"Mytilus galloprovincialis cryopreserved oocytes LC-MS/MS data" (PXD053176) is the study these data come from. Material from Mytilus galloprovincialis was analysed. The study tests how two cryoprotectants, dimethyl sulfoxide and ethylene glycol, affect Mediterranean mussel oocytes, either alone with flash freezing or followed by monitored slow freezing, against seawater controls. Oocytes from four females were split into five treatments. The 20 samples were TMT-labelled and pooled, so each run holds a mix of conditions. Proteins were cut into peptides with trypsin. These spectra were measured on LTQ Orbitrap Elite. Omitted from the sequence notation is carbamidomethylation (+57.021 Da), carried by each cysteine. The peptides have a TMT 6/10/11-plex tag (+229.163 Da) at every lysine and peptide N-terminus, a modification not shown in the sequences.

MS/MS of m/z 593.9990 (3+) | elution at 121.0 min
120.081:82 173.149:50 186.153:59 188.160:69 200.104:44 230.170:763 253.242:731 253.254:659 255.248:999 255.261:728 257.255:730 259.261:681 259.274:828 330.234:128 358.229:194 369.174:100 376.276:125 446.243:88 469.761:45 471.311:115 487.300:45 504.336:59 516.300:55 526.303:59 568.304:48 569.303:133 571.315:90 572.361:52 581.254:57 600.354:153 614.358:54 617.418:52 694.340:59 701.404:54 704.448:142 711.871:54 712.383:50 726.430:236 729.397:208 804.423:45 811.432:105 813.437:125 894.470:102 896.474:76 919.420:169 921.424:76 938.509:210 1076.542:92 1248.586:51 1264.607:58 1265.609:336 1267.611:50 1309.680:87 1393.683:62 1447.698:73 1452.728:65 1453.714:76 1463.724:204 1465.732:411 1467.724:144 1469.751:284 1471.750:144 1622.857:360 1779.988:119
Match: QLEEIPDSLQK and a sodium ion in place of a proton (+21.982 Da), position not fixed by the fragments
Chance of being right: 0.40
Next best: n/a
Observed mass: 1778.975 Da
Annotation: 376.28 is y1+ | 504.34 is y2+ | 617.42 is y3+ | 704.45 is y4+ | 938.51 is y6+ | 469.76 is y6++ | 526.30 is y7++ | 1309.68 is y9+ | 358.23 is b1+ | 471.31 is b2+ | 600.35 is b3+ | 729.40 is b4+ | 1076.54 is b7+ | 487.30 is y2-NH3+ | 330.23 is a1+ | 572.36 is a3+ | 701.40 is a4+ | 1779.99 is prec+ | 230.17 is tag ion